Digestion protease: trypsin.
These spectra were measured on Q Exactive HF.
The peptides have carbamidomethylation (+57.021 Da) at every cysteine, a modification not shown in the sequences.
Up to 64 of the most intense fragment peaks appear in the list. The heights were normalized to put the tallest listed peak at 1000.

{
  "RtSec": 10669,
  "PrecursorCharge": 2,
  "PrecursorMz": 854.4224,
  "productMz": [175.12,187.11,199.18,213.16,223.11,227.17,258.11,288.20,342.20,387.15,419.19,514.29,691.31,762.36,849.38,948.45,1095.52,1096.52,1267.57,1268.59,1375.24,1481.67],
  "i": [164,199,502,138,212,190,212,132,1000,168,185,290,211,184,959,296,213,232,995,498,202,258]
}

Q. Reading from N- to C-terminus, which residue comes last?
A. R = arginine.

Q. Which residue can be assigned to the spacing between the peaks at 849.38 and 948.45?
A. A residue mass of 99.07, that of valine (V), matches the observed gap of 99.07.

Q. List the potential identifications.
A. LLDVGDFVSAEGIGCR, 99%

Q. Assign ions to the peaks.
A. y1 (175.12); y6 (691.31); y7 (762.36); y8 (849.38); y9 (948.45); y10 (1095.52); y12 (1267.57); y14 (1481.67); b2 (227.17); b3 (342.20); a2 (199.18); internal-VS (187.11); internal-AEG (258.11); internal-DVGD (387.15); internal-VGDF (419.19)